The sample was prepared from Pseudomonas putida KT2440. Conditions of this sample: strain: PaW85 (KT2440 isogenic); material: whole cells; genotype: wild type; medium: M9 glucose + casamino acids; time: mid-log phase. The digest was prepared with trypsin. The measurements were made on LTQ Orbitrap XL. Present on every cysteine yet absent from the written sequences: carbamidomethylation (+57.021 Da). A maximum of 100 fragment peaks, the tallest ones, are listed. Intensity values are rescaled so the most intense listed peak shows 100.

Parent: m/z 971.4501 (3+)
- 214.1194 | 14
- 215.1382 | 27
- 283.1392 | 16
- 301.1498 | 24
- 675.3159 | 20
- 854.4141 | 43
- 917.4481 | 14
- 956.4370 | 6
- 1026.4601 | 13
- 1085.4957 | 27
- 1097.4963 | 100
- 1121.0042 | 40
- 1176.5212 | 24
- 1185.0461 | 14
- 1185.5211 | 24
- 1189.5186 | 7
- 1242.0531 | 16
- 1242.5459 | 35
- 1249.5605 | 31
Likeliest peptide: VDSLEQAMQLINDHEYGN(deam)GTCIFTR
Assignment confidence: 80%
Other candidates: VNSLEEAMQLINDHEYGNGTCIFTR at M+1 (confidence 10%)
Different peptides fit this precursor.
Precursor neutral mass: 2911.328 Da
Fragment annotation for the leading candidate: [(854.4141, "y7"), (1026.4601, "y9"), (1085.4957, "y18(2+)"), (1121.0042, "y19(2+)"), (1176.5212, "y20-NH3(2+)"), (1185.0461, "y20(2+)"), (1189.5186, "y10"), (1249.5605, "y21(2+)")]